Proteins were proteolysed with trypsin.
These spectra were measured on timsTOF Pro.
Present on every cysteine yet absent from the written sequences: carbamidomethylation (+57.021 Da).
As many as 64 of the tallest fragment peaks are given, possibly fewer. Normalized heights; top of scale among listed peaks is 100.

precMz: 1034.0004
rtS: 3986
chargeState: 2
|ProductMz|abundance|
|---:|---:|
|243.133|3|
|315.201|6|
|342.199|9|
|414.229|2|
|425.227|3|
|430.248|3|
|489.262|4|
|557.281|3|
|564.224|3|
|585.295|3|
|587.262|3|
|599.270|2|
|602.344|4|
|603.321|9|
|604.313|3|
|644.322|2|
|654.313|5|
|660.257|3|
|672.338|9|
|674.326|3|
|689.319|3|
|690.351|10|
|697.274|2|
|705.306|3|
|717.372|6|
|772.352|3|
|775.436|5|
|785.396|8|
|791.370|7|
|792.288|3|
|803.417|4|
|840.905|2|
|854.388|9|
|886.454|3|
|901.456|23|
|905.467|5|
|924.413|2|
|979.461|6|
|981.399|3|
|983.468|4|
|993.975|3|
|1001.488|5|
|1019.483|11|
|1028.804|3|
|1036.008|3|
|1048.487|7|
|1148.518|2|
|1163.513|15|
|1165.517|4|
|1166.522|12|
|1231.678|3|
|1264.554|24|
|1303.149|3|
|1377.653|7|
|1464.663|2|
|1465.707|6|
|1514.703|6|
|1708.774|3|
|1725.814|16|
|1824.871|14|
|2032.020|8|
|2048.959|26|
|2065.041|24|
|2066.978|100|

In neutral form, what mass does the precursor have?
2065.986 Da, i.e. (m/z − 1.00728) × 2.

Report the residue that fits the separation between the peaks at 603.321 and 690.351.
Measured gap 87.030 versus residue mass 87.032: a match to serine (S).

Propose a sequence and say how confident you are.
ELVFNSLTDM[Oxidation]PSDSSLPAK (0.99)

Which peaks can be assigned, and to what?
315.201 y3
602.344 y6
717.372 y7
901.456 y9
1048.487 y10
1163.513 y11
1264.554 y12
1377.653 y13
689.319 y13²⁺
1464.663 y14
1725.814 y16
1824.871 y17
243.133 b2
342.199 b3
489.262 b4
603.321 b5
690.351 b6
803.417 b7
1019.483 b9
1166.522 b10
1708.774 y16-NH3
854.388 y16-H2O²⁺
585.295 b5-H2O
672.338 b6-H2O
785.396 b7-H2O
886.454 b8-H2O
1001.488 b9-H2O
1148.518 b10-H2O
2066.978 prec
587.262 int(PSDSSL)